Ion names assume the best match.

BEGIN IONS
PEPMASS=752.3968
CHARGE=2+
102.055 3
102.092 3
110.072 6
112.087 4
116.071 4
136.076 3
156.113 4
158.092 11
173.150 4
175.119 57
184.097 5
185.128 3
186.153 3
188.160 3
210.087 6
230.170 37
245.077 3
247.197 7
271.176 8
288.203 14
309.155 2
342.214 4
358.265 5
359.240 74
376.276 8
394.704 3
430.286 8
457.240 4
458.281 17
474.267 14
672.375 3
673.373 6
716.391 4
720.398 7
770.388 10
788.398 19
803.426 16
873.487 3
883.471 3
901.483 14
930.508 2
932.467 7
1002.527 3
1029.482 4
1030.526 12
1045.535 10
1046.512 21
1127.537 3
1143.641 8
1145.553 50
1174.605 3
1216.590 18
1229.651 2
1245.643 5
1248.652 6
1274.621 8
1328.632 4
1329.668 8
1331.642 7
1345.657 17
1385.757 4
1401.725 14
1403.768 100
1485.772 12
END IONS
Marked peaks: 175.12 y1, 288.20 y2, 359.24 y3, 474.27 y4, 716.39 y6, 803.43 y7, 932.47 y8, 1046.51 y9, 458.28 b1, 788.40 b4, 901.48 b5, 1030.53 b6, 1145.55 b7, 1216.59 b8, 1329.67 b9, 158.09 y1-NH3, 271.18 y2-NH3, 342.21 y3-NH3, 457.24 y4-NH3, 1029.48 y9-NH3, 770.39 b4-H2O, 883.47 b5-H2O, 1127.54 b7-H2O, 430.29 a1, 673.37 a3, 873.49 a5, 1002.53 a6, 185.13 AL internal, 245.08 ED internal, 102.06 Imm-E, 112.09 Imm-R-NH3, 230.17 cleaved tag
Proposed peptide: (tmt)-K(succ)NESLEDALR - strong, 90%
Modified residues: a TMT 6/10/11-plex tag on the N-terminus and succinylation on K1; Calculated monoisotopic mass: 1502.7779 Da; Precursor error: +0.7 ppm; Share of listed intensity explained: 62%; Observed mass: 1502.779 Da; Order not shown by the fragments: none

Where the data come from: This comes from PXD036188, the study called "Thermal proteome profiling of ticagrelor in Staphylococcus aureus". Sample from Staphylococcus aureus. Recorded for this sample: tmt mix: ticagrelor doses and temperatures (2D thermal proteome profiling). Digestion enzyme: trypsin. The measurements were made on Q Exactive.